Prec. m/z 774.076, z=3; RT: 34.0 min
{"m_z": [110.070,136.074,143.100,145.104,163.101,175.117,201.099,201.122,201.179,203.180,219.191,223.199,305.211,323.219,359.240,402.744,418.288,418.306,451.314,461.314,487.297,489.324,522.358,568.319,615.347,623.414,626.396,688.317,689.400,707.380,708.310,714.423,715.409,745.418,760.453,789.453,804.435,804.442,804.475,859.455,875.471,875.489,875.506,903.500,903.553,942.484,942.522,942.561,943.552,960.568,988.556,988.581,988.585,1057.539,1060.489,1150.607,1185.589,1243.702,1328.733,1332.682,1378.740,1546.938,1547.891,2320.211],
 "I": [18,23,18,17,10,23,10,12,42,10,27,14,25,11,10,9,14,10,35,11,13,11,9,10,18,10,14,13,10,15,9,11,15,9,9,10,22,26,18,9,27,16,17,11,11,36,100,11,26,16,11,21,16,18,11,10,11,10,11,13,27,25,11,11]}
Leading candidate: (+304.21)-RIDDAIFQDPMVQQAIR
Assignment confidence: 99%
Next best: n/a
Modifications: an iTRAQ 8-plex tag on the N-terminus
Formula: C94[13C]7H166N29[15N]O30S
Theoretical neutral mass: 2319.2312 Da
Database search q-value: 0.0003
Protein's organism: Felis catus
Measured neutral mass: 2319.206 Da
Stretches of unproven order: I2-D4, P10-M11, A15-I16
Fragment assignments: y(1) 175.117, intact tag 305.211, y(3) 359.240, b(1) 461.314, y(4) 487.297, b(7)(2+) 568.319, y(5) 615.347, y(6) 714.423, b(4) 804.442, b(5) 875.489, y(8) 942.522, b(6) 988.581, y(9) 1057.539, y(10) 1185.589, y(11) 1332.682, b(9) 1378.740

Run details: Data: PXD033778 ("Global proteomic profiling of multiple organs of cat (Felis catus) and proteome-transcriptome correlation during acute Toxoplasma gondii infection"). Organism of origin: Felis catus. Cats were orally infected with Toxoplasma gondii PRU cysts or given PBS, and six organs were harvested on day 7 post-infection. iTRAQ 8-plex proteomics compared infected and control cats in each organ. Conditions of this sample: time: 7 days post-infection. The proteins were cleaved with trypsin. The experiment used TripleTOF 5600 as its mass spectrometer.